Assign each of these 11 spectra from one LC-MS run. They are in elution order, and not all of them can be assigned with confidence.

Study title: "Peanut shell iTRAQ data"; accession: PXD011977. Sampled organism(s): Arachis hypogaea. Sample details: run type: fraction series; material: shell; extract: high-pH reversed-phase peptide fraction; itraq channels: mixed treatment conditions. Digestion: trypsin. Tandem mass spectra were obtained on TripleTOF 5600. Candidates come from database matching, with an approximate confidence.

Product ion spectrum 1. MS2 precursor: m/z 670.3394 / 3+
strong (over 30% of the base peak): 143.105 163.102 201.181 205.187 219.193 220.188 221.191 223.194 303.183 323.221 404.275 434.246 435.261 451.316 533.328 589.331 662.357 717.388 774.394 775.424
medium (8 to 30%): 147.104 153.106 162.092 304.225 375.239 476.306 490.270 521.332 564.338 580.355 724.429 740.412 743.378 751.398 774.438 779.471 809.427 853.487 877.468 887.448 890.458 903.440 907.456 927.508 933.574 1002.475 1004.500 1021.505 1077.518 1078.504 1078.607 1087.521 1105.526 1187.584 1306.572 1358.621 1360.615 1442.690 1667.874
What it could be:
#1 (+304.21)-VEQGN(+0.98)GNTEGQVDISR selected as M+1 (prob. 0.50)
#2 (+304.21)-VEQ(+0.98)GNGNTEGQVDISR selected as M+1 (prob. 0.30)
#3 (+304.21)-VEQGNGNTEGQVDISR selected as M+2 (prob. 0.05)
Ion assignments, assuming the first:
375.239,y3
404.275,b1
490.270,y4
533.328,b2
589.331,y5
717.388,y6
890.458,b6
903.440,y8
1004.500,b7
1087.521,b8-H2O
1105.526,b8

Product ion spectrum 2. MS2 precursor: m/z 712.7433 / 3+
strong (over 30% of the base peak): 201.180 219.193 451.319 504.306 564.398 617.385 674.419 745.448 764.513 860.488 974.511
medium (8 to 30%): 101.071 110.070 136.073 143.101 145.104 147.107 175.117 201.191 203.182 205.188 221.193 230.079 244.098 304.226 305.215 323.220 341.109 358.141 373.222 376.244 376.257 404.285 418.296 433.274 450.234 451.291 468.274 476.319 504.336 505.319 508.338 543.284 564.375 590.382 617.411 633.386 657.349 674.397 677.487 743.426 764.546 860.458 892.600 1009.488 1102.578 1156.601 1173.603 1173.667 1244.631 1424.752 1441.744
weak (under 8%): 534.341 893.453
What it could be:
#1 (+304.21)-AGAIGAN(+0.98)NQAAQSILK(+304.21) (prob. 0.80)
#2 (+304.21)-AGAIGANN(+0.98)QAAQSILK(+304.21) (prob. 0.15)
Organism: Arachis hypogaea
Ion assignments, assuming the first:
101.071,Q immonium
376.244,b1
433.274,b2
451.319,y1
476.319,a3
504.306,b3
564.398,y2
617.385,b4
674.419,b5
677.487,y3
745.448,b6
764.513,y4
860.488,b7
974.511,b8
1102.578,b9
1156.601,b10-NH3
1173.603,b10
1244.631,b11
1441.744,b13-H2O

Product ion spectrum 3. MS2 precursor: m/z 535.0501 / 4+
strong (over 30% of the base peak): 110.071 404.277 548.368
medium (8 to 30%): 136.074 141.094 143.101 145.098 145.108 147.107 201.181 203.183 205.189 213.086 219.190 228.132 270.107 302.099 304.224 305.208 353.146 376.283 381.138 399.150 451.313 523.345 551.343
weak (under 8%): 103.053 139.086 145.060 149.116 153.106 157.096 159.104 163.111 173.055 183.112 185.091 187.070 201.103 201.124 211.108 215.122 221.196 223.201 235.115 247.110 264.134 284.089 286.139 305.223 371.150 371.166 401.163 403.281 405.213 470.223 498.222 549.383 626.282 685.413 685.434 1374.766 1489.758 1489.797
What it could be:
#1 (+304.21)-VFPN(+0.98)GEVQYLHPK(+304.21) (prob. 0.90)
Calculated mass: 2136.1829 Da
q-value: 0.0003
Stretches of unproven order: G5-L10
Ion assignments:
110.071,H immonium
136.074,Y immonium
145.060,int. N(+0.98)G-CO
173.055,int. N(+0.98)G
185.091,int. PN(+0.98)-CO
187.070,int. GE
213.086,int. PN(+0.98)
228.132,int. VQ
235.115,int. HP
270.107,int. PN(+0.98)G
284.089,int. N(+0.98)GE-H2O
286.139,int. GEV
302.099,int. N(+0.98)GE
376.283,a1
399.150,int. PN(+0.98)GE
401.163,int. N(+0.98)GEV
404.277,b1
405.213,int. QYL
451.313,y1
523.345,a2
548.368,y2
551.343,b2
685.434,y3
1374.766,y9
1489.797,y10

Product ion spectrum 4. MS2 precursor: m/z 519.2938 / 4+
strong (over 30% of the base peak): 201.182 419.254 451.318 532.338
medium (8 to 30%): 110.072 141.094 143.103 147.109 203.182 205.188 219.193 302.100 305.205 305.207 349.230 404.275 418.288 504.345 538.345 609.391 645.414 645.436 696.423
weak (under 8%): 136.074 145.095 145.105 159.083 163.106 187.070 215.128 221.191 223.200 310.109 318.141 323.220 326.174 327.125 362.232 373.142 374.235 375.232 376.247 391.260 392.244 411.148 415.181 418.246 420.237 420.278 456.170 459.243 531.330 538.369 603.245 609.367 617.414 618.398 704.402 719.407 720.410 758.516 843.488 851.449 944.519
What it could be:
#1 (+304.21)-NLILQ(+0.98)GDATFSASK(+304.21) (prob. 0.65)
#2 (+304.21)-NLILQGDATFSASK(+304.21) selected as M+1 (prob. 0.30)
Ion assignments, assuming the first:
187.070,int. Q(+0.98)G
302.100,int. Q(+0.98)GD
391.260,a1
415.181,int. LQ(+0.98)GD
419.254,b1
451.318,y1
504.345,a2
532.338,b2
538.345,y2
609.391,y3
645.414,b3
696.423,y4
758.516,b4
843.488,y5
944.519,y6

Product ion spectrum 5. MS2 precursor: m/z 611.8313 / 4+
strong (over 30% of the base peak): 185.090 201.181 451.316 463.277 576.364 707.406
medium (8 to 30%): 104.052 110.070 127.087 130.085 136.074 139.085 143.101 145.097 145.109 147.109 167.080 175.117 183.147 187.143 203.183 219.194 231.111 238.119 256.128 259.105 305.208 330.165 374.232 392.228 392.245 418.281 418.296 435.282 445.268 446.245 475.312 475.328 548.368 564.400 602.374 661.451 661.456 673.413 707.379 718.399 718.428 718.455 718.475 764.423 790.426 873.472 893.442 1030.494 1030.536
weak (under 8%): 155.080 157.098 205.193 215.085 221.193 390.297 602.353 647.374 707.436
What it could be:
#1 (+304.21)-SAIMTTATTLDNSN(+0.98)GPIK(+304.21) (prob. 0.75)
#2 (+304.21)-SAIMTTATTLDN(+0.98)SNGPIK(+304.21) (prob. 0.15)
#3 something unlisted (prob. 0.10)
Ion assignments, assuming the first:
104.052,M immonium
127.087,int. GP-CO
155.080,int. GP
330.165,int. TLD
392.245,b1
435.282,a2
445.268,b2-H2O
451.316,y1
463.277,b2
548.368,a3
564.400,y2
576.364,b3
661.456,y3
707.406,b4
718.475,y4

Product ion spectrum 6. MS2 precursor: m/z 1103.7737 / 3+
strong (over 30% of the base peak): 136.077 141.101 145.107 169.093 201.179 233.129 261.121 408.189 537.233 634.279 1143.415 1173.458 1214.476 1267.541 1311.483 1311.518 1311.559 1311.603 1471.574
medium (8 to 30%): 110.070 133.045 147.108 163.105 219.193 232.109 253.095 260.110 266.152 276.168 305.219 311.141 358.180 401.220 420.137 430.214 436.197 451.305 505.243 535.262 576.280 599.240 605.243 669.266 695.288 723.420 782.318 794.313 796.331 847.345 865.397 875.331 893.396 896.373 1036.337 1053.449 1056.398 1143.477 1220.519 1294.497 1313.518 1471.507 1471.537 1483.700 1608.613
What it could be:
#1 APPYFEC(+57.02)VC(+57.02)VDTFDHC(+57.02)PASC(+57.02)NSC(+57.02)VC(+57.02)TR (prob. 0.99)
Calculated mass: 3308.2912 Da
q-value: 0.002
Stretches of unproven order: A1-P3, Y4-F5, E6-V8, C9-D14, T26-R27
Ion assignments:
110.070,H immonium
136.077,Y immonium
141.101,a2
266.152,b3
276.168,y2
408.189,int. PYF
420.137,int. C(+57.02)VC(+57.02)
436.197,y3
505.243,int. PPYF
535.262,y4
537.233,int. PYFE
576.280,b5
695.288,y5
782.318,y6
794.313,int. PPYFEC(+57.02)
796.331,int. PYFEC(+57.02)V
847.345,b7-H2O
896.373,y7
1056.398,y8
1143.415,y9
1173.458,y19^2
1214.476,y10
1294.497,y11-NH3
1311.518,y11
1471.537,y12
1608.613,y13

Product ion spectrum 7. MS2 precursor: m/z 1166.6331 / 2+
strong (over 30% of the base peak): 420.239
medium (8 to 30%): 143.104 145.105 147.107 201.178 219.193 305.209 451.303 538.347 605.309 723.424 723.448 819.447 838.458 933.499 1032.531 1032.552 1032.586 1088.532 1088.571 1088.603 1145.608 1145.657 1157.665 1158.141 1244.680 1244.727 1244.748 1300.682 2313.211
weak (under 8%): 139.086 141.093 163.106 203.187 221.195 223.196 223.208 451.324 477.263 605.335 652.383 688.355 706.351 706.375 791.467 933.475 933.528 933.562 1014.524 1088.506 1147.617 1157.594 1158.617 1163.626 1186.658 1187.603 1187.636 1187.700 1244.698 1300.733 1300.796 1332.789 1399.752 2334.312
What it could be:
#1 (+304.21)-N(+0.98)GQTLNVLVSYDANSK(+304.21) (prob. 0.99)
Calculated mass: 2331.2532 Da
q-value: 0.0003
Stretches of unproven order: S10-Y11
Ion assignments:
420.239,b1
451.324,y1
477.263,b2
538.347,y2
605.309,b3
652.383,y3
688.355,b4-H2O
706.375,b4
723.424,y4
819.447,b5
838.458,y5
933.499,b6
1032.552,b7
1088.571,y7
1145.657,b8
1158.141,p-NH3^2
1187.636,y8
1244.727,b9
1300.682,y9
1399.752,y10

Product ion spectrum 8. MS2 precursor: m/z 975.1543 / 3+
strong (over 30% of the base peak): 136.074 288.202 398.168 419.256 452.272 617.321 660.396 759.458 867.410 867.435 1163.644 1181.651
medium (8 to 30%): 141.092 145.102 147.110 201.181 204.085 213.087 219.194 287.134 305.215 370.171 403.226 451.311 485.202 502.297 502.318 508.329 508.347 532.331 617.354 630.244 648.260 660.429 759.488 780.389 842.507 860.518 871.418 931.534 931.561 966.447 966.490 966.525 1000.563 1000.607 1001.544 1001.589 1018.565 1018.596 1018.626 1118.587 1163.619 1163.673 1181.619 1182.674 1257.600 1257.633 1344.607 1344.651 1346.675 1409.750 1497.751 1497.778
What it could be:
#1 (+304.21)-NLQVTASYPDGQSYQVSYN(+0.98)VDLR selected as M+1 (prob. 0.90)
Calculated mass: 2921.4350 Da
Stretches of unproven order: P9-Q12, Y14-Q15, L22-R23
Ion assignments:
136.074,Y immonium
213.087,int. PD
288.202,y2
398.168,int. PDGQ
403.226,y3
419.256,b1
485.202,int. PDGQS
502.297,y4
532.331,b2
617.321,y5
648.260,int. PDGQSY
660.396,b3
759.458,b4
780.389,y6
842.507,b5-H2O
860.518,b5
867.410,y7
871.418,y15^2
931.561,b6
966.490,y8
1000.563,b7-H2O
1001.544,b7-NH3
1018.596,b7
1163.644,b8-H2O
1181.651,b8
1257.600,y10
1344.651,y11

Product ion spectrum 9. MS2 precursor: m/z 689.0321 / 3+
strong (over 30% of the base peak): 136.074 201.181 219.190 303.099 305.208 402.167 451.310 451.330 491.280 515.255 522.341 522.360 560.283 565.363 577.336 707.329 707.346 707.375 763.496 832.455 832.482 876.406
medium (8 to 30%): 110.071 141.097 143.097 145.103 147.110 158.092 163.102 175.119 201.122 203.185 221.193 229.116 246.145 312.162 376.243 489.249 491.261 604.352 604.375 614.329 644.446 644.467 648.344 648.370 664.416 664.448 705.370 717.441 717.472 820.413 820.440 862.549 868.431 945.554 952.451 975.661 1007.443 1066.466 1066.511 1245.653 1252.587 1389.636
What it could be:
#1 (+304.21)-ADLLDIN(+0.98)GQIFAEQGR (prob. 0.85)
#2 (+304.21)-ADLLDINGQ(+0.98)IFAEQGR (prob. 0.10)
Calculated mass: 2064.0794 Da
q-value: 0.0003
Stretches of unproven order: N7-Q9, E13-G15
Ion assignments, assuming the first:
158.092,y1-NH3
175.119,y1
376.243,b1
489.249,y4
491.280,b2
560.283,y5
604.352,b3
707.346,y6
717.441,b4
820.440,y7
832.482,b5
945.554,b6
1245.653,b9

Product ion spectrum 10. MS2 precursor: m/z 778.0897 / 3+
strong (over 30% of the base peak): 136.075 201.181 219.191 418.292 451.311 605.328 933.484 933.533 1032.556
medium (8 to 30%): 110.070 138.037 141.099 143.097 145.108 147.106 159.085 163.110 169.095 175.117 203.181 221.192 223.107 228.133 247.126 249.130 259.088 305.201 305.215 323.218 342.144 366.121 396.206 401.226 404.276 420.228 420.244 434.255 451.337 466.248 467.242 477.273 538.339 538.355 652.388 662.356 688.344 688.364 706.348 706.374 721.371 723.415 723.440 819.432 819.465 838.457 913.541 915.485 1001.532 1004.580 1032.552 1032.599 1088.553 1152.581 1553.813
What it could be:
#1 (+304.21)-N(+0.98)GQTLNVLVSYDANSK(+304.21) (prob. 0.99)
Calculated mass: 2331.2532 Da
Stretches of unproven order: L8-V9
Ion assignments:
136.075,Y immonium
305.215,cleaved tag
420.244,b1
451.311,y1
477.273,b2
538.355,y2
605.328,b3
652.388,y3
688.364,b4-H2O
706.374,b4
723.440,y4
819.465,b5
838.457,y5
915.485,b6-H2O
933.484,b6
1001.532,y6
1004.580,a7
1032.556,b7
1088.553,y7

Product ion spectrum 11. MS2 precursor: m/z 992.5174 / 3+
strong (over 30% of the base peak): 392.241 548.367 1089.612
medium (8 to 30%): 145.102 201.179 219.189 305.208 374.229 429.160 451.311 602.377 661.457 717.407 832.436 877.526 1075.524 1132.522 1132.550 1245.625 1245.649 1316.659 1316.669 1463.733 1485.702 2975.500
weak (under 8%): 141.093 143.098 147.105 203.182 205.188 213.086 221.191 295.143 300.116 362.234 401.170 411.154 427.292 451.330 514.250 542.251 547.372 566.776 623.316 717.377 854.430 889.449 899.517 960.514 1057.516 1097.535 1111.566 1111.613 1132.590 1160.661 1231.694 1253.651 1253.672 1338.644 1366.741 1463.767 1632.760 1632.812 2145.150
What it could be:
#1 (+304.21)-SPIDNGADGIAFFIAAPDSEIPK(+304.21) plus a sodium ion in place of a proton (+21.982 Da), site not determined (prob. 0.90)
Ion assignments:
392.241,b1
451.311,y1
548.367,y2
602.377,b3
661.457,y3
717.407,b4
877.526,y5
1057.516,b8-NH3
1111.613,y7
1253.672,y9
1366.741,y10
2145.150,y18